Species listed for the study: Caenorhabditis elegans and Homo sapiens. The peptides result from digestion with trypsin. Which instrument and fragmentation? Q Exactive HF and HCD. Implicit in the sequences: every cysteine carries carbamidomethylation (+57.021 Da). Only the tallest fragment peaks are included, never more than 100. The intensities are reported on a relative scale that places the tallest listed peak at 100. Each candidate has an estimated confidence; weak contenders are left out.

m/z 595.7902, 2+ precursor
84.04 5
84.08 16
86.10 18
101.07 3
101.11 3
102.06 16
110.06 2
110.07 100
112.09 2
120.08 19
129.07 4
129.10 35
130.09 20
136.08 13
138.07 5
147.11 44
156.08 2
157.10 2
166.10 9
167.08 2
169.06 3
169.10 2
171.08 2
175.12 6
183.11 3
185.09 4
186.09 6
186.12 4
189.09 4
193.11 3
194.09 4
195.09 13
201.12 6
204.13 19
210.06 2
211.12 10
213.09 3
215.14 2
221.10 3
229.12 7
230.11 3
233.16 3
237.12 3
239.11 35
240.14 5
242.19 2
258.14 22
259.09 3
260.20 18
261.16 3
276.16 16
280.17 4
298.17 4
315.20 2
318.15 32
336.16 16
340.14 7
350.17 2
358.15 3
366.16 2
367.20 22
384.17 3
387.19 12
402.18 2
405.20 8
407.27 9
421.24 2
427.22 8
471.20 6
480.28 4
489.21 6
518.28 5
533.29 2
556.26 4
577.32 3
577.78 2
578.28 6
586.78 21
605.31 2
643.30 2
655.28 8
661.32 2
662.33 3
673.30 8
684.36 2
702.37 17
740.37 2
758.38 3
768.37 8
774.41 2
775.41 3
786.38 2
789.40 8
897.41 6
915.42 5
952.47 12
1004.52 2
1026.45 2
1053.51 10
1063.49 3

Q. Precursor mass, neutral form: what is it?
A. Computed: 1189.566 Da. Method: (m/z − 1.00728) × 2.

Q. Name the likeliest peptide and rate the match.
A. HTYSPSIEEK
Confidence in the match: 99%

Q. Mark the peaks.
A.
84.04  imm E-18
84.08  imm K-17
86.10  imm L/I
101.11  imm K
102.06  imm E
110.07  imm H
129.10  y1-18
130.09  y1-17
136.08  imm Y
147.11  y1
157.10  int(SP-28)
167.08  int(SP-18)
183.11  int(SI-18)
185.09  int(SP)
201.12  int(SI)
211.12  a2
221.10  b2-18
239.11  b2
258.14  y2-18
259.09  int(EE)
276.16  y2
280.17  int(PSI-18)
298.17  int(PSI)
384.17  b3-18
387.19  y3-18
402.18  b3
405.20  y3
427.22  int(PSIE)
471.20  b4-18
489.21  b4
518.28  y4
556.26  int(PSIEE)
586.78  precursor-18^2
605.31  y5
655.28  b6-18
673.30  b6
684.36  y6-18
702.37  y6
758.38  a7
768.37  b7-18
786.38  b7
789.40  y7
897.41  b8-18
915.42  b8
952.47  y8
1026.45  b9-18
1053.51  y9

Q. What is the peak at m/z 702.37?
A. That's y6 at m/z 702.37, in other words the last 6 residues (PSIEEK), charge 1+.

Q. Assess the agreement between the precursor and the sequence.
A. Calculation gives m/z 595.7880, hence an error of +3.6 ppm.

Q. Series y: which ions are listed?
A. y1, y2, y3, y4, y5, y6, y7, y8 and y9.

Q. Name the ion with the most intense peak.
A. The peak at m/z 110.07 comes from imm H, that is, the immonium ion of histidine.